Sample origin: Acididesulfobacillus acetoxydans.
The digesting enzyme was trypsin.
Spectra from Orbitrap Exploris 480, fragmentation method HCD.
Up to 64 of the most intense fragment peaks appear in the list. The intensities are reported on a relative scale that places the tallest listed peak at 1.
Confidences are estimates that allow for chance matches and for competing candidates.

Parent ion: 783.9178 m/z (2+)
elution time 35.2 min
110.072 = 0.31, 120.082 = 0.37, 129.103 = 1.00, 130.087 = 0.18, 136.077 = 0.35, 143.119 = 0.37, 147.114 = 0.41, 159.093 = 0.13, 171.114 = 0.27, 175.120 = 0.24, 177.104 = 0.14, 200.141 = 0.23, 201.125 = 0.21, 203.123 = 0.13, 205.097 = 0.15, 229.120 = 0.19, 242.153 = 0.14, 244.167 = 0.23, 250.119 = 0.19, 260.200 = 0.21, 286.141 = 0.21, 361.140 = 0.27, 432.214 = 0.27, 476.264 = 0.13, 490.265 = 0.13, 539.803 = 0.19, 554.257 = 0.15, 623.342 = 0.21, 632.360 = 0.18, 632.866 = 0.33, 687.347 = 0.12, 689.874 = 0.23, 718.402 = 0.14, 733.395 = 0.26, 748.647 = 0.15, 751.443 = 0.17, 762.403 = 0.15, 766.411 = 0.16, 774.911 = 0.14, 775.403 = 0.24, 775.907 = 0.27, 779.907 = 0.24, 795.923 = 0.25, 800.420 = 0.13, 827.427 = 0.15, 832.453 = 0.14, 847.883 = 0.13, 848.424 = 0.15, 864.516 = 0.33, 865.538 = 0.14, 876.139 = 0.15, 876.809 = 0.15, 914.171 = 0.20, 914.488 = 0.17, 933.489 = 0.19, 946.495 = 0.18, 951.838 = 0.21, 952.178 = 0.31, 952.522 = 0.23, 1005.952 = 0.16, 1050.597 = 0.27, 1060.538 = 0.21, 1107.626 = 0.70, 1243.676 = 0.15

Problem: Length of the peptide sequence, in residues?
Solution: 14 residues in total.

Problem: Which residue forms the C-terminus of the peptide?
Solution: K, lysine.

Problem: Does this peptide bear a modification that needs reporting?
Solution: No, none.

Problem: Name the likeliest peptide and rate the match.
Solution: TSDGVGWLKDFTLK (confidence 99%)

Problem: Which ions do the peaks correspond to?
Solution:
ion	m/z
y1 +K	147.114
y2 +L	260.200
y5 +DFT	623.342
y6 +K	751.443
y7 +L	864.516
y8 +W	1050.597
y9 +G	1107.626
y11^2+ +GV	632.360
y12^2+ +D	689.874
y13^2+ +S	733.395
b4	361.140
y1-18	129.103
y1-17	130.087
precursor-18^2+	774.911
precursor-17^2+	775.403
imm F	120.082
imm W	159.093
precursor-17^2+ iso1	775.907